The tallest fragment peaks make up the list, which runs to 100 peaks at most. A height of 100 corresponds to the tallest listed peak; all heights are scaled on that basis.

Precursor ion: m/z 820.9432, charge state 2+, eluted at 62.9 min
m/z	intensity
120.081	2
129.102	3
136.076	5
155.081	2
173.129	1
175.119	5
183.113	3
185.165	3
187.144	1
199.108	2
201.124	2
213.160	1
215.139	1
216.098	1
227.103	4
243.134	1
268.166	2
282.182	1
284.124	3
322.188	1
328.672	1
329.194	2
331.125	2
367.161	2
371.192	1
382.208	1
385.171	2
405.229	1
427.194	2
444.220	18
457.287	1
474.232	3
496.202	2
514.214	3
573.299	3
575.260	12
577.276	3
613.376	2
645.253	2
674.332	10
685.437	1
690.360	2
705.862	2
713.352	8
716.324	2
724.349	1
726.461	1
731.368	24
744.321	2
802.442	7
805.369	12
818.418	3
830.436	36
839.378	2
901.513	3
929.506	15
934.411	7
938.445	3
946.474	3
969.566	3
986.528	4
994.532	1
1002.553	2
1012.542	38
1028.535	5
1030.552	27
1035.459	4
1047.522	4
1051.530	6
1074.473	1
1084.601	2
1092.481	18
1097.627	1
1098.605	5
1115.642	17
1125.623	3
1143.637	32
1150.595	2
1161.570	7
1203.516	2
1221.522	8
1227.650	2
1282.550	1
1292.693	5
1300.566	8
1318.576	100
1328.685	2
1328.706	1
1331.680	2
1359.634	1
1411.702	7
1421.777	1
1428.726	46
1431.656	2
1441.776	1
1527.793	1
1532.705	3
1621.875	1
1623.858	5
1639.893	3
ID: LVPGINTQQIGDMVR
Certainty: probable, 90%
Not ruled out: none found
Modifications: none
Calculated mass: 1639.8716 Da
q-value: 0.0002
Assignments: [(175.119, "y1"), (185.165, "a2"), (213.160, "b2"), (405.229, "y3"), (577.276, "y5"), (690.360, "y6"), (705.862, "y13-H2O^2"), (818.418, "y7"), (946.474, "y8"), (1047.522, "y9"), (1161.570, "y10"), (1331.680, "y12"), (1411.702, "y13-NH3"), (1428.726, "y13"), (1527.793, "y14")]

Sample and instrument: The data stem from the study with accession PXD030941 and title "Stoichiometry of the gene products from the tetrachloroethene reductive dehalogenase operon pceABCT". The enzyme used for digestion was trypsin. Instrument for these spectra: Orbitrap Exploris 480.